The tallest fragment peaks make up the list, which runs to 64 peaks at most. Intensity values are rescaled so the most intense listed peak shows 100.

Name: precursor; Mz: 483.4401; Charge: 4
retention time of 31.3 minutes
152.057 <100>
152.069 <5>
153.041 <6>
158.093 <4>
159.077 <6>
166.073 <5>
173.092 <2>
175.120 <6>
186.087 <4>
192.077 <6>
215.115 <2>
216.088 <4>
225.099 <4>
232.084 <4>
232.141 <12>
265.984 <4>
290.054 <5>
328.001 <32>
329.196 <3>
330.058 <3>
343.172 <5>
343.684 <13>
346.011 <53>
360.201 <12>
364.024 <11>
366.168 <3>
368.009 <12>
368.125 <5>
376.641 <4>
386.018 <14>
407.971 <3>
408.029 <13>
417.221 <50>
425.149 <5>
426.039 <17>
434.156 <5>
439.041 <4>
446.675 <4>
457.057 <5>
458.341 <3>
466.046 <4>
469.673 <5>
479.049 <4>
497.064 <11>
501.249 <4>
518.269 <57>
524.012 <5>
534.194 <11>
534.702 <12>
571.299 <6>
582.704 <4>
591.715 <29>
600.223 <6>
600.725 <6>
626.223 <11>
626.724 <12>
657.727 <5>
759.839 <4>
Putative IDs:
#1 MGSHDDHSAEDC(cam)ATGQGR [very strong]
Modifications: carbamidomethylation on C12 | Chemical formula: C72H111N27O32S2 | Bond coverage: 9 of 17 | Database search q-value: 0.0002 | Species: Ruegeria pomeroyi | Observed mass: 1929.731 Da
Annotation:
152.057 <100> unknown
152.069 <5> unknown
153.041 <6> unknown
158.093 <4> y1-17
159.077 <6> unknown
166.073 <5> unknown
173.092 <2> unknown
175.120 <6> y1
186.087 <4> unknown
192.077 <6> unknown
215.115 <2> y2-17
216.088 <4> unknown
225.099 <4> unknown
232.084 <4> unknown
232.141 <12> y2
265.984 <4> unknown
290.054 <5> unknown
328.001 <32> unknown
329.196 <3> unknown
330.058 <3> unknown
343.172 <5> y3-17
343.684 <13> unknown
346.011 <53> unknown
360.201 <12> y3
364.024 <11> unknown
366.168 <3> y7-18^2
368.009 <12> unknown
368.125 <5> unknown
376.641 <4> unknown
386.018 <14> unknown
407.971 <3> unknown
408.029 <13> unknown
417.221 <50> y4
425.149 <5> b8-18^2
426.039 <17> unknown
434.156 <5> b8^2
439.041 <4> unknown
446.675 <4> unknown
457.057 <5> unknown
458.341 <3> unknown
466.046 <4> unknown
469.673 <5> b9^2
479.049 <4> unknown
497.064 <11> unknown
501.249 <4> y5-17
518.269 <57> y5
524.012 <5> unknown
534.194 <11> b10^2
534.702 <12> unknown
571.299 <6> y6-18
582.704 <4> b11-18^2
591.715 <29> b11^2
600.223 <6> unknown
600.725 <6> unknown
626.223 <11> unknown
626.724 <12> unknown
657.727 <5> unknown
759.839 <4> unknown

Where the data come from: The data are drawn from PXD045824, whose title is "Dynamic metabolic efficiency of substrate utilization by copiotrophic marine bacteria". Organisms in this study: Alteromonas macleodii and Ruegeria pomeroyi DSS-3. The sample: strain: DSS-3; material: cells; medium: glucose + acetate. Cleaved with trypsin. Instrument for these spectra: Orbitrap Fusion.